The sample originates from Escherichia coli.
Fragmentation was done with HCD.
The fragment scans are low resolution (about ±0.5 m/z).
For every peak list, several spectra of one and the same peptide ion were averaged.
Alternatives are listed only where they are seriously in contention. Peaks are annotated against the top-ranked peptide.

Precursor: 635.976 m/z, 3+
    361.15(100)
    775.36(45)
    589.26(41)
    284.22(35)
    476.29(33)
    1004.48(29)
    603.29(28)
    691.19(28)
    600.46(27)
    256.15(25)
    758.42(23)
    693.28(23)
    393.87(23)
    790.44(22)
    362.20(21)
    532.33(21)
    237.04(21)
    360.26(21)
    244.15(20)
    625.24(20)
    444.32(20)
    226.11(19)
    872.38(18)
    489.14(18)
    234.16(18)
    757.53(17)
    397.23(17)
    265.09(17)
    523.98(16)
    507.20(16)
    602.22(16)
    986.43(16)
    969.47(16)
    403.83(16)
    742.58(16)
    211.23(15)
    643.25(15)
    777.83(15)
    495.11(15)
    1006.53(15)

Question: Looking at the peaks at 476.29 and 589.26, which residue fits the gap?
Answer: The gap is 112.97, which matches leucine or isoleucine (L/I), residue mass 113.08.

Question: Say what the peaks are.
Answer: y2 (361.15); y3 (476.29); y4 (589.26); y6 (775.36); b2 (265.09); b4 (507.20); b6 (790.44); y8-NH3 (986.43); b4-H2O (489.14); a2 (237.04); y14(2+) or y7-NH3 (872.38); y2 M+1 (362.20)

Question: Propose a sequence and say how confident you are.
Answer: YTLEPWLNNGELDWR (99%)

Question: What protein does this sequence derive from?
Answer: Phosphogluconate dehydratase (edd, P0ADF6), residues 381 to 395.

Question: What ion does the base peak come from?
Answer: At m/z 361.15 the ion is y2, which denotes the last 2 residues (WR), charge 1+.

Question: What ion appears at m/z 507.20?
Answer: The peak at m/z 507.20 comes from b4, that is, the first 4 residues (YTLE), charge 1+.